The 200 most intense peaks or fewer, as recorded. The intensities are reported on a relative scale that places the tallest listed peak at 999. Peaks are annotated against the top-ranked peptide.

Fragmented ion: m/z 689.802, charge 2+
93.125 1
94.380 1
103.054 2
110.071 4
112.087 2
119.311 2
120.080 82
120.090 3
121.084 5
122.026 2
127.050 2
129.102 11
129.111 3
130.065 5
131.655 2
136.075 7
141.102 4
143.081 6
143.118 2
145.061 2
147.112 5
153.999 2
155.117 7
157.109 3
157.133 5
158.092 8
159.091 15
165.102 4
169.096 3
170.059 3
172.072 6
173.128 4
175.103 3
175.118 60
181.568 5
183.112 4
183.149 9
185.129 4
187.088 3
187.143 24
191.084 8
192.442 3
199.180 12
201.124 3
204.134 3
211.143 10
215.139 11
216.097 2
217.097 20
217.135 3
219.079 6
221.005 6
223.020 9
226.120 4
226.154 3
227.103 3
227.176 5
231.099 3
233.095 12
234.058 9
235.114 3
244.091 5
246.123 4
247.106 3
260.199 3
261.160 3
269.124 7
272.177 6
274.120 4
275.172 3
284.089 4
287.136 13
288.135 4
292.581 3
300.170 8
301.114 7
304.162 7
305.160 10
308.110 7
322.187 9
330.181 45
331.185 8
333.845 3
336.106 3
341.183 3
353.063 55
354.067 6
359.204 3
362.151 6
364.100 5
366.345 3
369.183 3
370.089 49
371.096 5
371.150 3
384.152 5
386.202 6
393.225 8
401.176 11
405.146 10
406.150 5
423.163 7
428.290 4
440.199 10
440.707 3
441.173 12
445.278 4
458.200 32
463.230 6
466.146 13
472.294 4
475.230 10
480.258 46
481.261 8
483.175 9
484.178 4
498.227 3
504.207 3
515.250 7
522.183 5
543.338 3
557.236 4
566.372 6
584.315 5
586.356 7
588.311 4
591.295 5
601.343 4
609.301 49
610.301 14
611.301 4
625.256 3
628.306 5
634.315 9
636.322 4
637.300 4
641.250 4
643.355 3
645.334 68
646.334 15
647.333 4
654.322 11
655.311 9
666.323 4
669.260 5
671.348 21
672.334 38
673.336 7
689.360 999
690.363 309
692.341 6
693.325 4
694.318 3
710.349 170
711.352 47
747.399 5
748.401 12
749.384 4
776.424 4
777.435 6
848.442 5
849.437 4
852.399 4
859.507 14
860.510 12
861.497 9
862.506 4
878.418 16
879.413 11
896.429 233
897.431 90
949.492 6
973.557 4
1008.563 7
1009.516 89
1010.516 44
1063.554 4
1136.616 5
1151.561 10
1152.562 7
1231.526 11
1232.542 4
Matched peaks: 175.118 is y1 | 322.187 is y2 | 393.225 is y3 | 480.258 is y4 | 609.301 is y5 | 710.349 is y6 | 896.429 is y7 | 1009.516 is y8 | 1231.526 is y9 | 370.089 is b2 | 483.175 is b3 | 669.260 is b4 | 157.109 is y1-H2O | 158.092 is y1-NH3 | 305.160 is y2-NH3 | 463.230 is y4-NH3 | 591.295 is y5-H2O | 692.341 is y6-H2O | 693.325 is y6-NH3 | 878.418 is y7-H2O | 231.099 is TE internal | 272.177 is IW-CO internal | 288.135 is WT internal | 300.170 is IW internal | 308.110 is C[Cysteinyl]I-CO internal | 336.106 is C[Cysteinyl]I internal | 504.207 is WTES internal | 522.183 is C[Cysteinyl]IW internal | 112.087 is imm(R-NH3) | 120.080 is imm(F) | 159.091 is imm(W) | 121.084 is imm(F) M+1 | 371.096 is b2 M+1 | 481.261 is y4 M+1 | 484.178 is b3 M+1 | 610.301 is y5 M+1 | 611.301 is y5 M+2 | 711.352 is y6 M+1 | 879.413 is y7-H2O M+1 | 897.431 is y7 M+1 | 1010.516 is y8 M+1
Suggested sequence: FC[Cysteinyl]IWTESAFR
Confidence: fairly confident, 90%
Molecular formula: C62H87N15O17S2 | Calculated mass: 1377.5846 Da | Backbone bonds with an ion: 9 of 9 | Protein: Large ribosomal subunit protein uL4 (RPL4, P36578) | Residues: 249-258 | Species: Homo sapiens | Order not shown by the fragments: none

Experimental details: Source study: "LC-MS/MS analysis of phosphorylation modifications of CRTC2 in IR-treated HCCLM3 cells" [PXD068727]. The sample analysed here came from Homo sapiens. The enzyme used for digestion was trypsin. Recorded with HCD fragmentation (instrument: Orbitrap Eclipse).